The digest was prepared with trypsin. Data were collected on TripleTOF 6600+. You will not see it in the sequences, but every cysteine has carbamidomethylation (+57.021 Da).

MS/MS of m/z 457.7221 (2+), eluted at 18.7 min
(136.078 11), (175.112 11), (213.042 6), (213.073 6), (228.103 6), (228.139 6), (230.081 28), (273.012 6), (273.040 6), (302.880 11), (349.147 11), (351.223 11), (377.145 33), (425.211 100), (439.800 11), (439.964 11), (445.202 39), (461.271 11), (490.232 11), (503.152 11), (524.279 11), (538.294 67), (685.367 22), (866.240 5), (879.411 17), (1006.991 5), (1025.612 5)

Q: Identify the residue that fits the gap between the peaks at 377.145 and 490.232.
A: That is a gap of 113.087, so it matches leucine or isoleucine (L/I) (residue mass 113.084).

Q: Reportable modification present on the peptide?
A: None to report.

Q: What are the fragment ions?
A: 425.211 -> y3+ +SYR, 538.294 -> y4+ +L, 685.367 -> y5+ +F, 230.081 -> b2+ +DN, 377.145 -> b3+ +F, 490.232 -> b4+ +L, 349.147 -> a3+, 136.078 -> immonium Y

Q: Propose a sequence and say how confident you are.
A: DNFLSYR 90%

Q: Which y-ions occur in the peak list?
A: y3, y4 and y5.

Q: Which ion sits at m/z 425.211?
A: The peak at m/z 425.211 belongs to y3+, i.e. the last 3 residues (SYR), charge 1+.

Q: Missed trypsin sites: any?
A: No, none.